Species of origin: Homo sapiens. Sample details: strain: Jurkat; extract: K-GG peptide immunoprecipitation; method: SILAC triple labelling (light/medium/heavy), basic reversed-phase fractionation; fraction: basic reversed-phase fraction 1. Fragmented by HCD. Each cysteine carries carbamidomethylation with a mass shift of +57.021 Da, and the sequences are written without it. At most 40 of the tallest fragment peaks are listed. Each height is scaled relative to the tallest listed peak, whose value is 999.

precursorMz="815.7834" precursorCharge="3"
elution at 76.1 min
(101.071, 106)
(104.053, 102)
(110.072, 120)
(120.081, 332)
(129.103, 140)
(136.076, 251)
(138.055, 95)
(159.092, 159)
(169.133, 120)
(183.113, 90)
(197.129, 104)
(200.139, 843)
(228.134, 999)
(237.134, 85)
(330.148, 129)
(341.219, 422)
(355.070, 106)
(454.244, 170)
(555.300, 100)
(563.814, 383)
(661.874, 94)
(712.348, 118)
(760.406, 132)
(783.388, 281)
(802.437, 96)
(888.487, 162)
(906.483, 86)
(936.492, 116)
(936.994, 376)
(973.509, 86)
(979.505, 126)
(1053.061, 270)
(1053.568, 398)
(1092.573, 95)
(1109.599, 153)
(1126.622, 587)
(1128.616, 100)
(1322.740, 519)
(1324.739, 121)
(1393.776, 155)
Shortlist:
1. NILPMTPVWAPVPN[Deamidated]LNADLKKL (confidence 0.35)
2. NILPMTPVWAPVPNLN[Deamidated]ADLKKL (confidence 0.25)
Observed mass: 2444.328 Da
Ion assignments for the leading candidate: 104.053 is imm M | 159.092 is imm W | 200.139 is a2 | 228.134 is b2 | 330.148 is internal-PMT | 341.219 is b3 | 454.244 is internal-PVWA | 712.348 is internal-PMTPVW | 1053.061 is y19²⁺ | 1053.568 is y19²⁺+i | 1109.599 is y20²⁺